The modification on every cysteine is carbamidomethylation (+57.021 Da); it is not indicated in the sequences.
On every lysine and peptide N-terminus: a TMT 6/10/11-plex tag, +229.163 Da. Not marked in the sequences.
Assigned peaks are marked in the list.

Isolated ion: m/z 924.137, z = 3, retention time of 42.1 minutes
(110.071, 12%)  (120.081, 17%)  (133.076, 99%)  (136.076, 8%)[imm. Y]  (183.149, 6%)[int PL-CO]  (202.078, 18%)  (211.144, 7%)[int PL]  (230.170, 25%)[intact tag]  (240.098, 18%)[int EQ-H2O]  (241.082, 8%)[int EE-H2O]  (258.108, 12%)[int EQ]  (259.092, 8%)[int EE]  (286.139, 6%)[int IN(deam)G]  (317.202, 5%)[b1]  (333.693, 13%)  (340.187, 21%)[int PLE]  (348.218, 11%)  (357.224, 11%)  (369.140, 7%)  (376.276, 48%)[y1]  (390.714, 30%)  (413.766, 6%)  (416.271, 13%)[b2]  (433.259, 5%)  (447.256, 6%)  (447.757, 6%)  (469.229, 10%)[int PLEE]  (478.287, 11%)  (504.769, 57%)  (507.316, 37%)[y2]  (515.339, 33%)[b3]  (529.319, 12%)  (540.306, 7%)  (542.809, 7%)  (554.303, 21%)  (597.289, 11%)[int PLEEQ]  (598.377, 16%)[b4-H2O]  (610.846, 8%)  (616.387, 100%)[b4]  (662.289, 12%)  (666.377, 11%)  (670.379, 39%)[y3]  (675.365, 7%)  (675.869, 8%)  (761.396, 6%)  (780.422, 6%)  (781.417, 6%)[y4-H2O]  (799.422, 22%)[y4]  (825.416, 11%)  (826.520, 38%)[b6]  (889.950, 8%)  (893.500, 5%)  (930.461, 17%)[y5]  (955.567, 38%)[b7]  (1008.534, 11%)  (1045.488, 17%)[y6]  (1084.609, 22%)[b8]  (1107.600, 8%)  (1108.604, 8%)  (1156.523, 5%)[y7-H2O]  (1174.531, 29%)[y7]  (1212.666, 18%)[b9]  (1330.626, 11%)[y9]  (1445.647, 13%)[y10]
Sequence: SVVTPLEEQIN(deam)GVEDMEYMK
Estimated confidence: 0.98
Modifications: deamidation on N11
Explained intensity: 59%
Protein match: Efflux RND transporter permease subunit (EU348_18560, A0A411DRR7)
Observed mass: 2769.389 Da
Order not shown by the fragments: P5-L6, G12-V13

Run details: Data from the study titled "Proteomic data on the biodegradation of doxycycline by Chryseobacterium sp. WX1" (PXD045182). The sample material stems from Chryseobacterium sp. P567. Recorded for this sample: strain: WX1; material: cells; time: 24 h; medium: doxycycline degradation medium. The digesting enzyme was trypsin. Tandem mass spectra were obtained on Orbitrap Exploris 480 by means of HCD fragmentation.